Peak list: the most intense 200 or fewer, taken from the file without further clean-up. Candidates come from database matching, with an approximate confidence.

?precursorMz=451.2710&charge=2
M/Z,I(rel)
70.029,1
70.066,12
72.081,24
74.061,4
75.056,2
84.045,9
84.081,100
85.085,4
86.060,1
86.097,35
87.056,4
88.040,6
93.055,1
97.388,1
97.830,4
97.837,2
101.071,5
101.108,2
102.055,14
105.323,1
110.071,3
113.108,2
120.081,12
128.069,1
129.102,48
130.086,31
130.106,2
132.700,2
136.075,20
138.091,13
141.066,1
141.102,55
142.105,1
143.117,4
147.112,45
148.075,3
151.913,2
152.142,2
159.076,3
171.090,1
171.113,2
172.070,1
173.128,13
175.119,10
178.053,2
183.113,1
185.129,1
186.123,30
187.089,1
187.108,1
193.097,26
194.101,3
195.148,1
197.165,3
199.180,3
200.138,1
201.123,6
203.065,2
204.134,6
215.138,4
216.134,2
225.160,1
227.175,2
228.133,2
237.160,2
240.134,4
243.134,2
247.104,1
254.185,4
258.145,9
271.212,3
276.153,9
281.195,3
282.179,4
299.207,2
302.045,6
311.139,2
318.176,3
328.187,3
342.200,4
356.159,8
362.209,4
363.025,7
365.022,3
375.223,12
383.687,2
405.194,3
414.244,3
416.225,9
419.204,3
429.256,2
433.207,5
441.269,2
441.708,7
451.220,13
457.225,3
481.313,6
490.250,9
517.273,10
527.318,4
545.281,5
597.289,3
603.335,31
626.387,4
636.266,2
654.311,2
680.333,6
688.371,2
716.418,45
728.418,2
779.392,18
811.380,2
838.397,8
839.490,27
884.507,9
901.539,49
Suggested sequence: [+57.0215]-KLIDVEK
Confidence: possible, 60%
Other candidates: K[+57.0215]LIDVEK - unlikely, 30%
The peaks do not settle the modification site.
Neutral mass: 900.527 Da
Interpreted peaks, assuming the first: imm(V) (72.081), imm(E-18) (84.045), imm(K-17) (84.081), imm(K-17) 13C (85.085), imm(L/I) (86.097), imm(D) (88.040), imm(K) (101.108), imm(E) (102.055), y1-18 (129.102), y1-17 (130.086), y1-18 13C (130.106), y1 (147.112), b1 (186.123), y2-18 (258.145), a2 (271.212), y2 (276.153), b2-18 (281.195), b2-17 (282.179), b2 (299.207), internal-IDV (328.187), internal-LID (342.200), y3 (375.223), internal-LIDV (441.269), y4 (490.250), b4 (527.318), y5 (603.335), b5 (626.387), y6 (716.418), parent (901.539)

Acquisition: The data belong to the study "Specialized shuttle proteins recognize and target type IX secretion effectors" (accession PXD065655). Species of origin: Flavobacterium johnsoniae. Sample details: strain: CJ1827 (streptomycin-resistant derivative of ATCC 17061); material: cell lysate; medium: Casitone Yeast Extract (CYE); extract: anti-GFP co-immunoprecipitation after DSSO cross-linking. The peptides come from proteins digested with trypsin. Spectrometer: Q Exactive Plus. The software merged each recognised isotope cluster into one peak at charge 1.